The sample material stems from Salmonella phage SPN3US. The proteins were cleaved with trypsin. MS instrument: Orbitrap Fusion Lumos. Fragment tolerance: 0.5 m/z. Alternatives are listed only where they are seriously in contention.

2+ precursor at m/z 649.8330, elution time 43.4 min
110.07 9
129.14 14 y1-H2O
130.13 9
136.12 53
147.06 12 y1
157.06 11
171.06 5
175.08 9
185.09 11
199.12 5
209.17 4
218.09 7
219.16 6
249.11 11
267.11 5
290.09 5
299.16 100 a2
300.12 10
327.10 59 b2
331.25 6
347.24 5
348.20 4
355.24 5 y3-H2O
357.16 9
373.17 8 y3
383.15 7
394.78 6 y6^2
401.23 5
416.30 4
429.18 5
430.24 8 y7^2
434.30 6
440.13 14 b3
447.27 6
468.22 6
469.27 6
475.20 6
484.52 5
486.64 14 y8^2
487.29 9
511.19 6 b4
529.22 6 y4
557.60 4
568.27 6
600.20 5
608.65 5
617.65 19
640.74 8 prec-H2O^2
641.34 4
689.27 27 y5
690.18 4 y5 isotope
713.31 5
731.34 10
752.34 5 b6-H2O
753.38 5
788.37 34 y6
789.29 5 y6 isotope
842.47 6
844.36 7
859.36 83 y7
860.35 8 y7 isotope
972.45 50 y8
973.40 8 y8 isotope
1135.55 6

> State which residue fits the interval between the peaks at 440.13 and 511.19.
A difference of 71.06 is observed; it matches alanine (A), residue mass 71.04.

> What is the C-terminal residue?
Lysine [K].

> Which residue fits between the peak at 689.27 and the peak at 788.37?
The two peaks differ by 99.10; this matches valine (V), residue mass 99.07.

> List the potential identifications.
YYIAVC[+57.0215]RPEK (confidence 99%)

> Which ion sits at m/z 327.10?
Assignment for m/z 327.10: b2, i.e. the first 2 residues (YY), charge 1+.

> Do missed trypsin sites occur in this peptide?
The peptide contains none.

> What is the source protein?
ribonuclease H (SPN3US_0207, G5DEV0), residues 462 to 471.

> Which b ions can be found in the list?
b2, b3 and b4.